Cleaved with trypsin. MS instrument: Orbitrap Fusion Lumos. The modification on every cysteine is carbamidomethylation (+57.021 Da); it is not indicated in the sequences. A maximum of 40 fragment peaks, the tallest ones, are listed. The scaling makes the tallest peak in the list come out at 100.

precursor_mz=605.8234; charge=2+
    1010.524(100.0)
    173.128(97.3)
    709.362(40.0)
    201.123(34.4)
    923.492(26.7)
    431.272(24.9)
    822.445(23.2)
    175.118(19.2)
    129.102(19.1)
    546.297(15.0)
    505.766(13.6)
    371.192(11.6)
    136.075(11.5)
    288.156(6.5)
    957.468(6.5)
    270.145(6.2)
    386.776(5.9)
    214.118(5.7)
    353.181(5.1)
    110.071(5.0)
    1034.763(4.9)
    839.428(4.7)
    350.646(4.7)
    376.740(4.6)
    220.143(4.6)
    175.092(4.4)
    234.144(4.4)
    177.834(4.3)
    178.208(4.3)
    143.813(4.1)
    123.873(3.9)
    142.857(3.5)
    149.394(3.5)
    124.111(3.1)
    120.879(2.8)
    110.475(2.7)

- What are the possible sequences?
  TVSTLYDGAKR - confident, 99%

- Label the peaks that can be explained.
    1010.524 y9
  173.128 a2
  709.362 y6
  201.123 b2
  923.492 y8
  431.272 y4
  822.445 y7
  175.118 y1
  546.297 y5
  505.766 y9^2
  371.192 b4-H2O
  136.075 immonium Y
  288.156 b3
  270.145 b3-H2O

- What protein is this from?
  Heavy metal efflux pump, CzcA family (Fjoh_4482, A5FBD3), residues 759 to 769.